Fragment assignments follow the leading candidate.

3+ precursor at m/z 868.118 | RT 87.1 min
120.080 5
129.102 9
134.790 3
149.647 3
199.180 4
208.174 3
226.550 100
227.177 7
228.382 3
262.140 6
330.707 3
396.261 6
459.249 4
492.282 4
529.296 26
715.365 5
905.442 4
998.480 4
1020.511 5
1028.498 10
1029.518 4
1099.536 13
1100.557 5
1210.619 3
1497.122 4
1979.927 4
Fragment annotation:
- 199.18: a2
- 227.18: b2
- 262.14: y2
- 396.26: internal-PGLK
- 529.30: y5
- 715.37: y7
- 998.48: y21-NH3++
- 1028.50: y10
- 1099.54: y11
First choice: LLSYLGDLAVNGSSIAGQQGEPGLKD, 0.60

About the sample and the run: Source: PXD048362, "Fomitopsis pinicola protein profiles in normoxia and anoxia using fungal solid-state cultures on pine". The sample under study is from Fomitopsis pinicola. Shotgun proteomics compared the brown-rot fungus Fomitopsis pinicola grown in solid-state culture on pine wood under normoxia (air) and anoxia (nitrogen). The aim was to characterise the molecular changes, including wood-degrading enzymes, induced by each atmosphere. Protease for the digest: trypsin. The instrument used was Orbitrap Exploris 480.